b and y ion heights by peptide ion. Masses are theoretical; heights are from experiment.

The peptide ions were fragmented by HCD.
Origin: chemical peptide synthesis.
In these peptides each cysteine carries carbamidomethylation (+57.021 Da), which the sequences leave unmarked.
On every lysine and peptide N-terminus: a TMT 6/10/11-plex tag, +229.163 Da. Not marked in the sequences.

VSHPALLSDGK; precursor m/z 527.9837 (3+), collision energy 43
```text
> 277.168 <0.25> b3^2
> 325.695 <0.14> b4^2
> 329.239 <0.13> b1
> 361.213 <0.36> b5^2
> 376.276 <0.05> y1
> 416.271 <0.30> b2
> 417.755 <0.03> b6^2
> 433.297 <0.46> y2
> 548.324 <0.13> y3
> 553.330 <1.00> b3
> 635.356 <0.33> y4
> 721.419 <0.03> b5
> 748.440 <0.14> y5
> 834.503 <0.01> b6
> 861.524 <0.05> y6
> 932.561 <0.02> y7
```

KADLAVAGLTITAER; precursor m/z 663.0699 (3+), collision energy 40
```text
> 175.119 <0.20> y1
> 294.218 <0.03> b1^2
> 304.162 <0.01> y2
> 329.736 <0.02> b2^2
> 375.199 <0.03> y3
> 387.250 <1.00> b3^2
> 443.792 <0.26> b4^2
> 476.246 <0.07> y4
> 479.310 <0.51> b5^2
> 528.845 <0.19> b6^2
> 564.363 <0.11> b7^2
> 587.428 <0.02> b1
> 589.330 <0.05> y5
> 592.874 <0.23> b8^2
> 649.416 <0.06> b9^2
> 690.378 <0.10> y6
> 699.940 <0.04> b10^2
> 773.492 <0.09> b3
> 803.462 <0.04> y7
> 860.484 <0.16> y8
> 886.576 <0.04> b4
> 907.045 <0.01> b14^2
> 931.521 <0.23> y9
> 957.613 <0.07> b5
> 1030.589 <0.09> y10
> 1056.682 <0.02> b6
> 1101.626 <0.07> y11
> 1127.719 <0.01> b7
> 1184.740 <0.02> b8
> 1214.710 <0.10> y12
> 1329.737 <0.02> y13
> 1400.774 <0.03> y14
```

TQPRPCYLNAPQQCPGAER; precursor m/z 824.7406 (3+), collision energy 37
```text
> 175.119 <0.37> y1
> 331.218 <0.10> b1
> 356.719 <0.13> b4^2
> 459.276 <0.25> b2
> 485.261 <0.08> b6^2
> 521.740 <0.28> y9^2
> 529.273 <0.53> y5
> 566.792 <0.17> b7^2
> 623.334 <0.17> b8^2
> 680.356 <1.00> b9^2
> 689.304 <0.27> y6
> 715.874 <0.47> b10^2
> 817.362 <0.14> y7
> 828.430 <0.23> b12^2
> 892.459 <0.17> b13^2
> 945.421 <0.13> y8
> 972.474 <0.15> b14^2
> 1007.473 <0.08> y17^2
> 1042.474 <0.67> y9
> 1071.502 <0.07> y18^2
> 1113.511 <0.14> y10
> 1149.552 <0.22> b18^2
> 1227.553 <0.09> y11
> 1430.741 <0.09> b10
```

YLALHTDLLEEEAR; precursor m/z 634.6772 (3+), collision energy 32
```text
> 175.119 <0.11> y1
> 246.156 <0.32> y2
> 375.199 <0.08> y3
> 393.234 <0.05> b1
> 414.252 <0.38> b5^2
> 464.776 <0.22> b6^2
> 504.241 <0.15> y4
> 506.318 <0.10> b2
> 522.290 <0.89> b7^2
> 577.355 <0.55> b3
> 578.832 <0.31> b8^2
> 606.796 <0.15> y10^2
> 633.284 <0.32> y5
> 690.439 <1.00> b4
> 699.895 <0.09> b10^2
> 746.368 <0.37> y6
> 755.399 <0.04> y13^2
> 764.416 <0.06> b11^2
> 827.498 <0.04> b5
> 828.938 <0.05> b12^2
> 859.452 <0.26> y7
> 864.456 <0.02> b13^2
> 974.479 <0.34> y8
> 1075.527 <0.45> y9
> 1212.585 <0.03> y10
```

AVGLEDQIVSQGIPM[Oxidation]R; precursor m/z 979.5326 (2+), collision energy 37
```text
> 175.119 <0.30> y1
> 301.207 <1.00> b1
> 400.276 <0.53> b2
> 419.207 <0.09> y3
> 457.297 <0.41> b3
> 570.381 <0.29> b4
> 589.313 <0.02> y5
> 699.424 <0.30> b5
> 804.403 <0.04> y7
> 814.451 <0.72> b6
> 903.472 <0.02> y8
> 942.509 <0.53> b7
> 1055.593 <0.41> b8
> 1144.614 <0.04> y10
> 1154.662 <0.29> b9
> 1241.694 <0.12> b10
> 1369.752 <0.07> b11
> 1426.774 <0.17> b12
> 1539.858 <0.13> b13
```

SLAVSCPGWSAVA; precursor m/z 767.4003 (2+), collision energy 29
```text
> 189.123 <0.12> y2
> 260.160 <0.01> y3
> 317.202 <0.05> b1
> 347.193 <0.02> y4
> 430.286 <0.03> b2
> 501.323 <0.04> b3
> 600.392 <0.26> b4
> 687.346 <0.06> y7
> 687.424 <0.11> b5
> 847.455 <1.00> b6
> 1001.529 <0.52> b8
> 1187.608 <0.10> b9
> 1274.640 <0.04> b10
> 1345.677 <0.05> b11
```